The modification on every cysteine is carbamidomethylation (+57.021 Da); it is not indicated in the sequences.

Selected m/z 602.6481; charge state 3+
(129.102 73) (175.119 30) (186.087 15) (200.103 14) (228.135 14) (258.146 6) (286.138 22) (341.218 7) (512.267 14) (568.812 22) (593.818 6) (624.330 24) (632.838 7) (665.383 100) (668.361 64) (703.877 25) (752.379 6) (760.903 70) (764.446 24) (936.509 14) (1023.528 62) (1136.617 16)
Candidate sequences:
  DGINAAQLSGDVPQHKR (near certain)
Error: +2.5 ppm | Explained intensity: 87% | Bond coverage: 10 of 16 | Neutral mass: 1804.922 Da
Fragment ions: 175.119 -> y(1); 665.383 -> y(5); 764.446 -> y(6); 936.509 -> y(8); 1023.528 -> y(9); 512.267 -> y(9)++; 1136.617 -> y(10); 568.812 -> y(10)++; 632.838 -> y(11)++; 668.361 -> y(12)++; 703.877 -> y(13)++; 760.903 -> y(14)++; 286.138 -> b(3); 624.330 -> y(11)-NH3++; 752.379 -> y(14)-NH3++; 258.146 -> a(3); 186.087 -> internal-NA; 200.103 -> internal-AQ; 228.135 -> internal-IN

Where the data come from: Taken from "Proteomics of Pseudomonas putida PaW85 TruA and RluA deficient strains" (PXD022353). The sample was sourced from Pseudomonas putida KT2440. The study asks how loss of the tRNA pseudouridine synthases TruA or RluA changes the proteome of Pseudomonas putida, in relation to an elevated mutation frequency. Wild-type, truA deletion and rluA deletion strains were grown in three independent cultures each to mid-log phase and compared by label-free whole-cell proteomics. Sample conditions: strain: PaW85 (KT2440 isogenic); material: whole cells; genotype: rluA deletion; medium: M9 glucose + casamino acids; time: mid-log phase. The enzyme used for digestion was trypsin. Mass spectrometer used: LTQ Orbitrap XL.